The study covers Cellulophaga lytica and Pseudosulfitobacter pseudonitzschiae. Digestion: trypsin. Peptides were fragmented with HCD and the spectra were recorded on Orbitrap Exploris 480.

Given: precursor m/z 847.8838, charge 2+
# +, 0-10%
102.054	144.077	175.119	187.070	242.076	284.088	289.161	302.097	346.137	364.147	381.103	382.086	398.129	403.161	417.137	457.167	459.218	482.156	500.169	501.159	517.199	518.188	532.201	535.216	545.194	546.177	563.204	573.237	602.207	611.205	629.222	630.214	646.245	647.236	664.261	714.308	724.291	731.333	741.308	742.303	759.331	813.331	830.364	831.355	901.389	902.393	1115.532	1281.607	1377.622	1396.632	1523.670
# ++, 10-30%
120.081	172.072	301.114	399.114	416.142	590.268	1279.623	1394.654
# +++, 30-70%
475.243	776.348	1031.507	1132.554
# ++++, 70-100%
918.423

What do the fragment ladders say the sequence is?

Given a precursor m/z of 847.8838 and a charge of 2+, the neutral mass equals 1693.753 Da.

y ladder, read from the C-terminal end, beginning with water plus a proton (19.018):
y1 175.119: +156.101 = R
y2 289.161: +114.042 = N
y3 475.243: +186.082 = W
y4 590.268: +115.025 = D
y5 776.348: +186.080 = W
y7 918.423: +142.075 = maybe A + A
y8 1031.507: +113.084 = L/I
y9 1132.554: +101.047 = T
y10 1279.623: +147.069 = F
y11 1394.654: +115.031 = D
Subtracting the last y ion from MH+: 300.11 = a gap that fits H + Y, or N + W (order open)

b fragments, read from the N-terminus, starting with one proton (1.007):
b2 172.072: +171.065 = a gap that fits G + N (order open)
b3 301.114: +129.042 = E
b4 416.142: +115.028 = D
b5 563.204: +147.062 = F
b6 664.261: +101.057 = T

Together the steps give (171.065 Da)EDFTL(142.075 Da)WDWNR, with each open stretch written as its mass. L stands for leucine or isoleucine, which have the same mass.

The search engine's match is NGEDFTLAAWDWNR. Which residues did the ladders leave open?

NG accounts for the 171.065 gap (calc. 171.064).
AA accounts for the 142.075 gap (calc. 142.074).
Total: 1693.748 Da calculated, 1693.753 Da from the precursor.

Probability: 99%
Identified fragments: 175.119 y1+ | 289.161 y2+ | 475.243 y3+ | 590.268 y4+ | 776.348 y5+ | 918.423 y7+ | 1031.507 y8+ | 1132.554 y9+ | 1279.623 y10+ | 1394.654 y11+ | 172.072 b2+ | 301.114 b3+ | 416.142 b4+ | 563.204 b5+ | 664.261 b6+ | 573.237 y4-NH3+ | 1115.532 y9-NH3+ | 1377.622 y11-NH3+ | 284.088 b3-NH3+ | 398.129 b4-H2O+ | 399.114 b4-NH3+ | 545.194 b5-H2O+ | 646.245 b6-H2O+ | 647.236 b6-NH3+ | 759.331 b7-H2O+ | 830.364 b8-H2O+ | 831.355 b8-NH3+ | 902.393 b9-NH3+ | 144.077 a2+ | 535.216 a5+ | 187.070 int GE | 302.097 int GED | 346.137 int DFT-H2O | 364.147 int DFT | 102.054 immonium E | 120.081 immonium F